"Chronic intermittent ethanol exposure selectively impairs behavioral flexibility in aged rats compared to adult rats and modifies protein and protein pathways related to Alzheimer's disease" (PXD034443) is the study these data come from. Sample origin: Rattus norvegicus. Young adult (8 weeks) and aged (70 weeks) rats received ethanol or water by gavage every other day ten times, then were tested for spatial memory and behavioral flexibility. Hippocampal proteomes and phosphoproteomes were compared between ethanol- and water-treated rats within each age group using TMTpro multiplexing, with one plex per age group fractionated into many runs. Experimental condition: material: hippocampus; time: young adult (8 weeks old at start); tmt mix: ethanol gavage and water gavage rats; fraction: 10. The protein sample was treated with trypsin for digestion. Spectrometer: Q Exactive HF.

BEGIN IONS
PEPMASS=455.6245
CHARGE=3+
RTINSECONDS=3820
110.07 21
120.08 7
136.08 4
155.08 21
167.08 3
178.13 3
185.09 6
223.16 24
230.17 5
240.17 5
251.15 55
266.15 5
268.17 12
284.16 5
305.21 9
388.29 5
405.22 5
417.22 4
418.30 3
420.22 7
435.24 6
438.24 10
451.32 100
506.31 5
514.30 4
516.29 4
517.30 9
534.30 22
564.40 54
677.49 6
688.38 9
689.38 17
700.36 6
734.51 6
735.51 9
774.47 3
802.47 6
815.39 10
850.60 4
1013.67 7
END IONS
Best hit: HLPSVPGLLK(tmtpro) - 99%
Theoretical neutral mass: 1363.8512 Da
Precursor mass error: +0.3 ppm
Cleavages seen: 7 of 9
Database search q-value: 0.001
From protein: Amine oxidase [flavin-containing] B (Maob, P19643)
Location: 485-494
Neutral mass: 1363.852 Da
Residues whose order the peaks leave open: H1-L2, P3-S4
Fragment assignments: Imm-H at 110.07; int PG at 155.08; int PS-H2O at 167.08; int PS at 185.09; a2 at 223.16; b2 at 251.15; int PSV-H2O at 266.15; int PGL at 268.17; int PSV at 284.16; whole tag at 305.21; b4-H2O at 417.22; b4 at 435.24; int PSVPG at 438.24; y1 at 451.32; a5 at 506.31; b5-H2O at 516.29; b5 at 534.30; y2 at 564.40; y3 at 677.49; b7 at 688.38; y4 at 734.51